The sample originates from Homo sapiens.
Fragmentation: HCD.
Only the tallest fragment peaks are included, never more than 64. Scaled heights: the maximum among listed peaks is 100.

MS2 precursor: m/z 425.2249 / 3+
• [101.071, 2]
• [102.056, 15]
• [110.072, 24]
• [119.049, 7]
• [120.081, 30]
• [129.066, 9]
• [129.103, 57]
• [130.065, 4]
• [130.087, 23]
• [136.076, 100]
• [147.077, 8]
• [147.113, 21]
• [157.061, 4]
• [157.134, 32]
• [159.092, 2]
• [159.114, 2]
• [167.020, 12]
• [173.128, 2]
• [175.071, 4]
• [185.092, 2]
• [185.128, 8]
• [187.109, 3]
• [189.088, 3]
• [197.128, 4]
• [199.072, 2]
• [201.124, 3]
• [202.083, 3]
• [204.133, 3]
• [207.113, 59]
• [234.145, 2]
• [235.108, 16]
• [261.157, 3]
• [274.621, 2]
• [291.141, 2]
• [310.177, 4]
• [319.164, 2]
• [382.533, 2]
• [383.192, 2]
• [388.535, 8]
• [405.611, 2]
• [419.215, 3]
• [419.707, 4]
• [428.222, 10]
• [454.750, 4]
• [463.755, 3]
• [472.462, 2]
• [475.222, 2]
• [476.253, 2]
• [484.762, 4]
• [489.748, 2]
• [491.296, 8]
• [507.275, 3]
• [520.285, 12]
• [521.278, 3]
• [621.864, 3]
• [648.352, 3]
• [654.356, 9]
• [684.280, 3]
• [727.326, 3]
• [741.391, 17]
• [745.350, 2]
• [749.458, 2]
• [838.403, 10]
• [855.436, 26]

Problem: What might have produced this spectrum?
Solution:
* AYAINSYTRSK - 0.99

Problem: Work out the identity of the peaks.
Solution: 129.103 [y1-H2O+], 130.087 [y1-NH3+], 136.076 [immonium Y], 147.113 [y1+], 157.134 [internal-AI-CO], 185.128 [internal-AI], 202.083 [internal-NS], 207.113 [a2+], 234.145 [y2+], 235.108 [b2+], 419.215 [prec-H2O+++], 419.707 [y7-NH3++], 428.222 [y7++], 476.253 [y8-NH3++], 484.762 [y8++], 491.296 [y4+], 520.285 [y9++], 654.356 [y5+], 741.391 [y6+], 838.403 [y7-NH3+], 855.436 [y7+]

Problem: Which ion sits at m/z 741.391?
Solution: Ion y6+ is the peak at m/z 741.391: the last 6 residues (SYTRSK), charge 1+.

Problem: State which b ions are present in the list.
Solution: b2.

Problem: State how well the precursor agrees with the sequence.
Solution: The m/z calculates to 425.2227, so the error is +5.2 ppm.